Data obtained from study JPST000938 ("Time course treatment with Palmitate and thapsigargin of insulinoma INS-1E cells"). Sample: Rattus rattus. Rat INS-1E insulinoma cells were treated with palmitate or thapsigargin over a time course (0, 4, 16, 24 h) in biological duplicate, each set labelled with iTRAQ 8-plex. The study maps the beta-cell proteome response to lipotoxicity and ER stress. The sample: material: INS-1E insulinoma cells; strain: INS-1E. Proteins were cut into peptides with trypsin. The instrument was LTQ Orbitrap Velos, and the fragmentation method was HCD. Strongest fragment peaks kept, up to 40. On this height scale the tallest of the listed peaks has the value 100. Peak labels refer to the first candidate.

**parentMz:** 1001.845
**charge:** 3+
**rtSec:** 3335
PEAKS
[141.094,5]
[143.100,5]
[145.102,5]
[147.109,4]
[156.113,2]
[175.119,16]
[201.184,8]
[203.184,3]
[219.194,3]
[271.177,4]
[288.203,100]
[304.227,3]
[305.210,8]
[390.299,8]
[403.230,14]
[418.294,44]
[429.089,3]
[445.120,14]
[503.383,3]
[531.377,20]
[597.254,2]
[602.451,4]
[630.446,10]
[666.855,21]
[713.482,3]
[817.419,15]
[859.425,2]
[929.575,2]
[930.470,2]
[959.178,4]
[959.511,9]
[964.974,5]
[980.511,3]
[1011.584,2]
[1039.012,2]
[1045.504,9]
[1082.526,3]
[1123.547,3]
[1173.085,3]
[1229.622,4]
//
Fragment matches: 288.203 y2 | 418.294 b1 | 666.855 y11++ | 531.377 b2 | 175.119 y1 | 817.419 y14++ | 403.230 y3 | 630.446 b3 | 305.210 tag ion | 390.299 a1 | 602.451 a3 | 271.177 y2-NH3 | 503.383 a2 | 713.482 b4-CH4SO | 980.511 prec-CH4SO+++ | 859.425 y7 | 1011.584 b6
Possible identities:
1. [iTRAQ8plex]-IIVM[Oxidation]SFPM[Oxidation]DSVDIGFRNQVDDIR (fairly high, 90%)
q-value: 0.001; Observed mass: 3002.513 Da